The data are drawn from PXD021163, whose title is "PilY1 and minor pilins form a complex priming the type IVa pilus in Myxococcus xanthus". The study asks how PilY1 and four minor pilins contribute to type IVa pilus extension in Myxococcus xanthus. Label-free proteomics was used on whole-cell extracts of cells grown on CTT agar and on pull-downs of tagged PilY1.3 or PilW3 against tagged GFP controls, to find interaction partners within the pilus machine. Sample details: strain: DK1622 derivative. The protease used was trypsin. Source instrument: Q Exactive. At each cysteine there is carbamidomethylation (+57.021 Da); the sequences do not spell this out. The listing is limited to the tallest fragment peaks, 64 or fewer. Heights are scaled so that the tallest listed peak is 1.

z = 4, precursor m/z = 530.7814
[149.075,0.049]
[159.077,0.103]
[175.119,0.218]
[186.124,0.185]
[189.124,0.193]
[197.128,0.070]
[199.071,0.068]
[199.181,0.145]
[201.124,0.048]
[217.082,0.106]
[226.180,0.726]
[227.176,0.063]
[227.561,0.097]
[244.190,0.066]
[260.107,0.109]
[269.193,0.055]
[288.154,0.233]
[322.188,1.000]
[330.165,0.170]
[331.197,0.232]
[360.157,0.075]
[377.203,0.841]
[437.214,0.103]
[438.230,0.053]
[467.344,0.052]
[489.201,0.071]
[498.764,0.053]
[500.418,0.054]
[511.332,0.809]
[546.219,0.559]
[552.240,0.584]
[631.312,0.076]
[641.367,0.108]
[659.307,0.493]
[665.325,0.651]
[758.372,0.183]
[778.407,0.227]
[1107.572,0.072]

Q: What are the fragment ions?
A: 175.119 y1; 322.188 y2; 437.214 y3; 552.240 y4; 665.325 y5; 778.407 y6; 1107.572 y9; 186.124 b2; 641.367 b7; 498.764 b10-NH3++; 288.154 internal VTS; 330.165 internal LSE

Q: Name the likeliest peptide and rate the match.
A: GKPVTSAMQLSEILLDDFR, probability 99%

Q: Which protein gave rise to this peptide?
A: Aminotransferase (MXAN_3386, Q1D6Z0), residues 337 to 355.

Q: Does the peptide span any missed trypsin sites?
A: Missed cleavages: none.

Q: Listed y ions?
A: y1, y2, y3, y4, y5, y6 and y9.

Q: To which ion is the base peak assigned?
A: m/z 322.188 = y2; the last 2 residues (FR), charge 1+.